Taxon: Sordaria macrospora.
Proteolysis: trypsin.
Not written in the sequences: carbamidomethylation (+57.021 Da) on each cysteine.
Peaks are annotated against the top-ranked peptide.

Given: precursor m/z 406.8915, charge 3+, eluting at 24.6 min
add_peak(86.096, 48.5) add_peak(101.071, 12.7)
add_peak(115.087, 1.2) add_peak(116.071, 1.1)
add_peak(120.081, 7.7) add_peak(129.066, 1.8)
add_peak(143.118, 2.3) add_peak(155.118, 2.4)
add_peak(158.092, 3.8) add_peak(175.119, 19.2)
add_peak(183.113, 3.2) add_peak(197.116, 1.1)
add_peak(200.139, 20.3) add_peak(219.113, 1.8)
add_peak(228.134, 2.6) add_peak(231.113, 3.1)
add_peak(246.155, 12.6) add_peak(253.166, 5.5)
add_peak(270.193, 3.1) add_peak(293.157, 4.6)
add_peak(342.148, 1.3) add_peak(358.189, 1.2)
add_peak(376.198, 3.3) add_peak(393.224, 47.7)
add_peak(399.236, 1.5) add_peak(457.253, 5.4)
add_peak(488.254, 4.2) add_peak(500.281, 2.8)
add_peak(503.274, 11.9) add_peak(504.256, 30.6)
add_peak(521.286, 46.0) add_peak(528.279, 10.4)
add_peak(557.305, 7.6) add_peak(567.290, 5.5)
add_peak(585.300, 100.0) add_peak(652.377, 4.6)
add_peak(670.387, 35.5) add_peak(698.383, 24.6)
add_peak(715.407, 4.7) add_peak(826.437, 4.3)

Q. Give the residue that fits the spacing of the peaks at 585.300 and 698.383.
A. The gap amounts to 113.083; the matching residue is leucine or isoleucine (L/I) at residue mass 113.084.

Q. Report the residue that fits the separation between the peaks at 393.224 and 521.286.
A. The gap amounts to 128.062; the matching residue is glutamine (Q) at residue mass 128.059.

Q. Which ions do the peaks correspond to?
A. 175.119 -> y1; 246.155 -> y2; 393.224 -> y3; 197.116 -> y3^2; 521.286 -> y4; 270.193 -> b2; 399.236 -> b3; 528.279 -> b4; 585.300 -> b5; 293.157 -> b5^2; 698.383 -> b6; 826.437 -> b7; 158.092 -> y1-NH3; 376.198 -> y3-NH3; 503.274 -> y4-H2O; 504.256 -> y4-NH3; 253.166 -> b2-NH3; 567.290 -> b5-H2O; 500.281 -> a4; 557.305 -> a5; 670.387 -> a6; 219.113 -> internal FA; 86.096 -> imm L/I; 101.071 -> imm Q; 120.081 -> imm F

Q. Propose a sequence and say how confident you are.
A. IREEGLQFAR
Probability: 99%
Next best: none found